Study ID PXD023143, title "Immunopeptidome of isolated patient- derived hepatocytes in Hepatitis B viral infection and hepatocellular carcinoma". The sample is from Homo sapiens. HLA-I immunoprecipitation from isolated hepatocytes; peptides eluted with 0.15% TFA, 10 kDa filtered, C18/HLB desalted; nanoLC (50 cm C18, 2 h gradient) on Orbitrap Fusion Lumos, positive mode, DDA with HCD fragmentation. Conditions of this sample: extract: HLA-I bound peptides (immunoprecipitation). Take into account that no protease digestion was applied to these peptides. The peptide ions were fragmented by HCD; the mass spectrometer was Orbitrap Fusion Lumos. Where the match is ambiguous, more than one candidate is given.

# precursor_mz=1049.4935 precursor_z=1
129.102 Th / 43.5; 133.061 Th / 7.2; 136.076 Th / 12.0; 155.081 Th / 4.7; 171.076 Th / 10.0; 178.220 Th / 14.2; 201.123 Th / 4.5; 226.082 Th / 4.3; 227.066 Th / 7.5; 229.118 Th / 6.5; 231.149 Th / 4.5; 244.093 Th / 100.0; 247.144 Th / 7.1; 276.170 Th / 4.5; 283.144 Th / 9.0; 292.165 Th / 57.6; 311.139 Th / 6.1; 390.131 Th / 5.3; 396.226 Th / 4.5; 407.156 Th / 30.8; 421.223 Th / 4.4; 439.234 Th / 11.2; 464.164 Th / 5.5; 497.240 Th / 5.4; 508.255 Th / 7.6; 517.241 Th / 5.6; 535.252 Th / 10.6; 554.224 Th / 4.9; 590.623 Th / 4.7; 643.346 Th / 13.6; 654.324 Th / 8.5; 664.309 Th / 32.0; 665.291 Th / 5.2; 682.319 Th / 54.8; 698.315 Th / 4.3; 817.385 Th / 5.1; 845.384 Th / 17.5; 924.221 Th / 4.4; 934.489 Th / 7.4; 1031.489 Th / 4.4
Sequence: DQYKFYSV
How sure: 99%
Alternative assignments: -
Modified residues: none; Chemical formula: C50H68N10O15; Calculated monoisotopic mass: 1048.4866 Da; Error: -0.3 ppm; Explained intensity: 70%; Backbone bonds with an ion: 5 of 7; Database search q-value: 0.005; Protein: Cytochrome c oxidase subunit NDUFA4 (NDUFA4, O00483); Order not shown by the fragments: D1-Q2, S7-V8
Peak assignments: y5 (643.346) | b2 (244.093) | b3 (407.156) | b4 (535.252) | b5 (682.319) | b6 (845.384) | y4-H2O (497.240) | b4-H2O (517.241) | b5-H2O (664.309) | b5-NH3 (665.291) | a5 (654.324) | a6 (817.385) | prec-H2O (1031.489) | int. KF (276.170) | int. FY-CO (283.144) | int. YK (292.165) | int. FY (311.139) | int. YKF (439.234) | imm Y (136.076)